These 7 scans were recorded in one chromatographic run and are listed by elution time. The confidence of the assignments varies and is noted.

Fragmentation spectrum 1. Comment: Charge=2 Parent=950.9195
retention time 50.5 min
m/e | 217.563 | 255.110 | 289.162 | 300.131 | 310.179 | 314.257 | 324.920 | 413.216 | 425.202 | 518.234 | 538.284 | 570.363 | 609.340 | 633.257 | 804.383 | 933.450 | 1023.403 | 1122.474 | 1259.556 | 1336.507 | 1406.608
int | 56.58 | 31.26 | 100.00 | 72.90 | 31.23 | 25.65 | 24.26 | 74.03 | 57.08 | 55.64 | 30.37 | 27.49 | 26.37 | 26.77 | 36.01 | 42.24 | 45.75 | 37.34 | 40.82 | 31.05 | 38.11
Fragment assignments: y_2+ (289.162), y_4+ (518.234), y_5+ (633.257), y_8+ (1023.403), y_9+ (1122.474), y_10+ (1259.556), y_11+ (1406.608)
Best hit: NVGHSFHVNFEDNDNR
ID confidence: 90%
Precursor error: -0.2 ppm
Protein match: Carbonic anhydrase 1 (CA1, P00915)
Position in protein: 62-77
Stretches of unproven order: N1-S5, N9-E11, N13-D14, N15-R16

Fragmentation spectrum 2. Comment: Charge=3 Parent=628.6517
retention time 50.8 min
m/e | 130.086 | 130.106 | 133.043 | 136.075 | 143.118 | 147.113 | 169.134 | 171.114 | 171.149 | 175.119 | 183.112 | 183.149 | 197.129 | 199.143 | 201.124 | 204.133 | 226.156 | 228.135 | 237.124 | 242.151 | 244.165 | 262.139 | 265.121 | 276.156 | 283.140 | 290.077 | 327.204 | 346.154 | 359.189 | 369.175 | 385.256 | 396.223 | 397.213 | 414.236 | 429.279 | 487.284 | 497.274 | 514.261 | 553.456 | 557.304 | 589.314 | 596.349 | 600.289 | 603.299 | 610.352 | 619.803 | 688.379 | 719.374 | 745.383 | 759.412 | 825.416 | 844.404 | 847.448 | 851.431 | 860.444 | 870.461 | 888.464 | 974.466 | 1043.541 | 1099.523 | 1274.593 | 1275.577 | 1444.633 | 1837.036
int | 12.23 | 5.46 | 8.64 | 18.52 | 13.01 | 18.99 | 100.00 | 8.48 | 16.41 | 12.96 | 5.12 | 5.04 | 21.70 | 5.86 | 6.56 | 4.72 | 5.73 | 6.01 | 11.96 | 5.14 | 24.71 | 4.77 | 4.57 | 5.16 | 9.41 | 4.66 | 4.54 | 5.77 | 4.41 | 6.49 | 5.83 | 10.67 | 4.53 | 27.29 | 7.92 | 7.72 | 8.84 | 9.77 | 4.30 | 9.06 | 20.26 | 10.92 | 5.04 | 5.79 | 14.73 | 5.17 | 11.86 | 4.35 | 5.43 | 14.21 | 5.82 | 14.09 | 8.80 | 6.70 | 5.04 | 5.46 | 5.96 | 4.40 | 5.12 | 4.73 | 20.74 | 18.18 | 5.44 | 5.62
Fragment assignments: y_1-NH3+ (130.086), imm. C(cam) (133.043), internal-AV-CO (143.118), y_1+ (147.113), a_2+ (169.134), internal-AV (171.114), b_2+ (197.129), a_3+ (226.156), y_2+ (244.165), internal-C[+57.0215]GK (346.154), b_4+ (369.175), internal-GDKL (414.236), y_4+ (429.279), b_5+ (497.274), y_5+ (589.314), b_6+ (610.352), y_6+ (688.379), y_7+ (759.412), y_15++ (844.404), y_8-H2O+ (870.461), y_8+ (888.464), y_11+ (1274.593)
Best hit: [+26.0157]-AVGDKLPEC[+57.0215]EAVC[+57.0215]GKPK
ID confidence: 85%
Precursor error: +2.7 ppm
Stretches of unproven order: A1-V2, G3-D4, P7-C9, G14-K15

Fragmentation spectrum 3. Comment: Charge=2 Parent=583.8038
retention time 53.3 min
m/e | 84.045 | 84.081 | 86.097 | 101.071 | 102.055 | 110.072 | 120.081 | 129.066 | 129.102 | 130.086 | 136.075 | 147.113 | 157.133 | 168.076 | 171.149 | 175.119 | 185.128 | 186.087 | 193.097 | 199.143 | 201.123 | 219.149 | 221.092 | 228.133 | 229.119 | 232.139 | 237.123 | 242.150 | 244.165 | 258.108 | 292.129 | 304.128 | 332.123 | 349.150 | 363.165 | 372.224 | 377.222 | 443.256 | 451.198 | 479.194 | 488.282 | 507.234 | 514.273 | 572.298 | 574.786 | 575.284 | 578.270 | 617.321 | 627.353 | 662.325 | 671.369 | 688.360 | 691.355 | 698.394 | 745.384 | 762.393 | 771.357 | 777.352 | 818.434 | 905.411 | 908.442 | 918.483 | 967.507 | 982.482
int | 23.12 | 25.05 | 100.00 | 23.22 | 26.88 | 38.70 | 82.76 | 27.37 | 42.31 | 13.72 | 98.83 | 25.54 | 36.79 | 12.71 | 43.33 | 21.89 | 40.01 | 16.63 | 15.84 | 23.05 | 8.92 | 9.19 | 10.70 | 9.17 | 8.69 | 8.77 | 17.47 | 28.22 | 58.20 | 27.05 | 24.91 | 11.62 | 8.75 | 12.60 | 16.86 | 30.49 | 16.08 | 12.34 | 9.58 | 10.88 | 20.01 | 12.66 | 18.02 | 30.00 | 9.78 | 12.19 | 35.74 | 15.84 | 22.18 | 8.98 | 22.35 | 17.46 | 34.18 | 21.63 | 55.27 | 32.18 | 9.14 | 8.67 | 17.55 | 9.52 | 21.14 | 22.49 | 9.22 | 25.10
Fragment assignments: imm. Q-NH3 (84.045), imm. L/I (86.097), imm. Q (101.071), imm. Y (136.075), a_2+ (157.133), y_1+ (175.119), b_2+ (185.128), y_2+ (232.139), b_3+ (242.150), internal-AGY (292.129), internal-AGYA (363.165), y_4+ (507.234), y_5-CH4SO+ (514.273), precursor-NH3++ (575.284), y_5+ (578.270), y_6-CH4SO+ (627.353), y_6+ (691.355), y_7-CH4SO+ (698.394), y_7+ (762.393), y_9-CH4SO+ (918.483), y_9+ (982.482)
Best hit: IAGYALAQM[+15.9949]GR
ID confidence: 99%
Precursor error: +1.4 ppm
Protein match: Complement C3 (C3, P01024)
Position in protein: 1191-1201
Stretches of unproven order: I1-A2, Q8-M9

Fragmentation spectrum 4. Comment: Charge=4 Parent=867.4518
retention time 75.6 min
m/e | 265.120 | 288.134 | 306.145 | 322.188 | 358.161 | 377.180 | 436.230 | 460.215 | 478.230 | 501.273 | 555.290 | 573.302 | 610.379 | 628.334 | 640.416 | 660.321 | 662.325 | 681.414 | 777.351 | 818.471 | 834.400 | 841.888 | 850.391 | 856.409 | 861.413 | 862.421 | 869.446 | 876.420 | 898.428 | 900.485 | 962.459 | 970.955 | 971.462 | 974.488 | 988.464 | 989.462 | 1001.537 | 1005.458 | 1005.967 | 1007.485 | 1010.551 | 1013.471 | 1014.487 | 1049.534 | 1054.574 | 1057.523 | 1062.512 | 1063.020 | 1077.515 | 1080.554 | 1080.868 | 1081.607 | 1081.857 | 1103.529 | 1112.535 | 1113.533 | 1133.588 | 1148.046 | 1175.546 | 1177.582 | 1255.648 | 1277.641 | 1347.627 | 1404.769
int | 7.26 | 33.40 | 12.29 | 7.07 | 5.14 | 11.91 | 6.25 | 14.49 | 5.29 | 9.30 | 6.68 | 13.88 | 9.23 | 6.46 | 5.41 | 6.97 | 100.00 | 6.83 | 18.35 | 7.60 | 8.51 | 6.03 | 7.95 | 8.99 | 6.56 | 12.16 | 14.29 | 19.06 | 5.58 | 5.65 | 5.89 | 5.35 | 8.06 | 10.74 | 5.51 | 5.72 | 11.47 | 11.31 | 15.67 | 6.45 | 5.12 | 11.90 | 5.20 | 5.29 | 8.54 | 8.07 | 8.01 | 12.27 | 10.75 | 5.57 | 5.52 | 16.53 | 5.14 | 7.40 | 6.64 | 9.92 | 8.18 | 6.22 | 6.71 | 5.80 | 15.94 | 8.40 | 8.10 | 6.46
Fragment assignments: y_4+ (610.379), y_5+ (681.414), y_6+ (818.471), b_16++ (834.400), y_16++ (900.485), b_11+ (1054.574), y_30+++ (1080.554), y_12+ (1404.769)
Best hit: KVADALTNAVAHVDDM[+15.9949]PNALSALSDLHAHK[+57.0215]LR
ID confidence: 20%
Not ruled out: KVADALTNAVAHVDDM[+15.9949]PNALSALSDLHAH[+57.0215]KLR [15%]
Too few site-determining ions to place the modification firmly.

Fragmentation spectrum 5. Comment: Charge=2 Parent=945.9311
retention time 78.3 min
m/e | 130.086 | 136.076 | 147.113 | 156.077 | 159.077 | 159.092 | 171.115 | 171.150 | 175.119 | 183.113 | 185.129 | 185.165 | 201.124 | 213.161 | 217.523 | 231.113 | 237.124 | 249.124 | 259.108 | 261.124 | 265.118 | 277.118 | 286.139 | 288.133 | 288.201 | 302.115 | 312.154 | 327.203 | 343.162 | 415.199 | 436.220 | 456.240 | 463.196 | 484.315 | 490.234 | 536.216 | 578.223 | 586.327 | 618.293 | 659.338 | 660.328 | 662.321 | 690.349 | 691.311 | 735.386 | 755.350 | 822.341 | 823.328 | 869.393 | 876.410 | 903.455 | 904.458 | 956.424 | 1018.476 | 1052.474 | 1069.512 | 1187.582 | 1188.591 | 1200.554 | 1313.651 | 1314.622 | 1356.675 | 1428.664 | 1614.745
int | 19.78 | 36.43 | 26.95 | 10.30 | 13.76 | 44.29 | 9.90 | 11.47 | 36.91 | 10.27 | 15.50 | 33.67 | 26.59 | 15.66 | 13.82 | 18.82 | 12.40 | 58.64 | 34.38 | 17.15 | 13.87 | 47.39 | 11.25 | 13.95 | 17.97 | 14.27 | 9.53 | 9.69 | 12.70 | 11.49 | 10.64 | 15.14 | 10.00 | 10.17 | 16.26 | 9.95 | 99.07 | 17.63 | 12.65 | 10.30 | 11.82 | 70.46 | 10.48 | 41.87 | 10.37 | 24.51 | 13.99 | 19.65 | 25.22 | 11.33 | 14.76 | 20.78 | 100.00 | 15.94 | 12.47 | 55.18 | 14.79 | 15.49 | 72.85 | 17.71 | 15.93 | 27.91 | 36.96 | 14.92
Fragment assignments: imm. Y (136.076), imm. W (159.092), y_1+ (175.119), internal-IS-H2O (183.113), internal-IS (201.124), a_2+ (249.124), b_2-H2O+ (259.108), b_2+ (277.118), internal-WD (302.115), internal-WDI (415.199), b_3+ (463.196), y_4+ (490.234), b_4+ (578.223), y_5+ (618.293), b_5+ (691.311), y_6+ (755.350), b_6+ (822.341), y_7+ (869.393), y_8+ (956.424), y_9-NH3+ (1052.474), y_9+ (1069.512), y_10+ (1200.554), y_11+ (1313.651), y_12+ (1428.664), y_13+ (1614.745)
Best hit: [+42.0106]-AYWDIMISNHQNSNR
ID confidence: 90%
Precursor error: -0.1 ppm
Protein match: Serum amyloid A-4 protein (SAA4, P35542)
Position in protein: 38-52
Stretches of unproven order: A1-Y2, N12-N14

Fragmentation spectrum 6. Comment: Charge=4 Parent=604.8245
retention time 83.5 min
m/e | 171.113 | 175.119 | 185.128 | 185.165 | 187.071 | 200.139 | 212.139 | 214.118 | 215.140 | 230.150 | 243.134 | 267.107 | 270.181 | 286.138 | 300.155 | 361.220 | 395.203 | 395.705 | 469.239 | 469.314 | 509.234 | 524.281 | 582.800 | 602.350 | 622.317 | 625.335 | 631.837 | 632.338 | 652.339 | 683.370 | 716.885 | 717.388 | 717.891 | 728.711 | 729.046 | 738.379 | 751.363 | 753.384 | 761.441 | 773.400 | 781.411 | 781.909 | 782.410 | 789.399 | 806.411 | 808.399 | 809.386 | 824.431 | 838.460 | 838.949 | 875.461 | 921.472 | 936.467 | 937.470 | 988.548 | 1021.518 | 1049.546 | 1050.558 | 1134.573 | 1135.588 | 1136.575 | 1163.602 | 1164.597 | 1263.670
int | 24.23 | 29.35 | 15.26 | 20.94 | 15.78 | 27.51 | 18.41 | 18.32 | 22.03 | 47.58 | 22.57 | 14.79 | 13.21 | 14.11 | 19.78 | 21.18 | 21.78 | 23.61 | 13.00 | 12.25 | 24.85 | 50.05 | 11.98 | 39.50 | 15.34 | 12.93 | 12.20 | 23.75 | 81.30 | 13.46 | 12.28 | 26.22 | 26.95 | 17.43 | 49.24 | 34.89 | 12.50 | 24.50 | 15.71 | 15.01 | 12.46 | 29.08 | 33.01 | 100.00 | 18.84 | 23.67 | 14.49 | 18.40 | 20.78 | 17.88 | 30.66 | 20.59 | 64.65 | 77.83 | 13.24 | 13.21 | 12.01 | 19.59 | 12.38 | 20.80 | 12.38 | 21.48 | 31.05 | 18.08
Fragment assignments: a_2+ (200.139), y_2-H2O+ (230.150), y_3+ (395.203), y_9++ (469.239), y_6+ (622.317), y_13++ (683.370), b_15-H2O++ (838.460), b_15-NH3++ (838.949), y_9+ (937.470), y_10+ (1050.558), b_21++ (1135.588)
Best hit: NLIPNKQDQTLTIVDTGIGM[+15.9949]TK
ID confidence: 35%

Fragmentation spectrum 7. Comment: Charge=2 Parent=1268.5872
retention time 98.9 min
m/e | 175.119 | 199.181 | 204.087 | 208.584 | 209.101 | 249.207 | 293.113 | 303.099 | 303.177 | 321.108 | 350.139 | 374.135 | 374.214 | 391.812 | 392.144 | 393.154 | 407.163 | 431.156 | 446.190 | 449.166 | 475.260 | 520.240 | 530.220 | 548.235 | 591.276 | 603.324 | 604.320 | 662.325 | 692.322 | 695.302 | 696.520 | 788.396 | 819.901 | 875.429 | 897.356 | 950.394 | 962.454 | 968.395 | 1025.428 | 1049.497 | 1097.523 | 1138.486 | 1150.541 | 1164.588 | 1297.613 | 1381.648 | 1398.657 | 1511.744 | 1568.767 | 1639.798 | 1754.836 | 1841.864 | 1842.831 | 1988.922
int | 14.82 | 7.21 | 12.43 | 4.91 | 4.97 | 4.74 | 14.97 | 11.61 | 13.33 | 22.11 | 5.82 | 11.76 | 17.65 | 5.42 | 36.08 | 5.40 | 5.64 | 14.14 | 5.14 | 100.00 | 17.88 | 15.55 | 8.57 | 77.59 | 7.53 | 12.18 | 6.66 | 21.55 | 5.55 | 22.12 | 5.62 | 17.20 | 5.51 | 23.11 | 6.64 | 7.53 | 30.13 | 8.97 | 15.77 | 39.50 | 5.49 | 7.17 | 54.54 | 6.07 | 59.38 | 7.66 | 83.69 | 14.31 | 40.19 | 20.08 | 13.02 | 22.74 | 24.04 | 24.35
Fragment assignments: y_1+ (175.119), a_2+ (293.113), b_2-H2O+ (303.099), y_2+ (303.177), b_2+ (321.108), b_3-H2O+ (374.135), y_3+ (374.214), b_3+ (392.144), b_4-H2O+ (431.156), b_4+ (449.166), y_4+ (475.260), a_5+ (520.240), b_5-H2O+ (530.220), b_5+ (548.235), y_5+ (603.324), b_6+ (695.302), y_7+ (788.396), y_8+ (875.429), b_8+ (897.356), b_9-H2O+ (950.394), y_9+ (962.454), b_9+ (968.395), b_10+ (1025.428), y_10+ (1049.497), y_11+ (1150.541), y_12+ (1297.613), y_13-NH3+ (1381.648), y_13+ (1398.657), y_14+ (1511.744), y_15+ (1568.767), y_16+ (1639.798), y_17+ (1754.836), y_18+ (1841.864), y_19+ (1988.922)
Best hit: [+42.0106]-DYAGVFSDAGLTFTSSSGQQTAQR
ID confidence: 85%
Precursor error: +3.3 ppm
Protein match: Complement C3 (C3, P01024)
Position in protein: 634-657
Stretches of unproven order: D1-Y2, G18-Q19

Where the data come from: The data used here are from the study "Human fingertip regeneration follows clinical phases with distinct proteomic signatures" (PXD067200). Organism(s): Homo sapiens. Experimental condition: material: wound fluid; clinical group: fingertip amputation wound; treatment: silicone finger cap. The proteins had been digested by trypsin. Instrument | Q Exactive HF.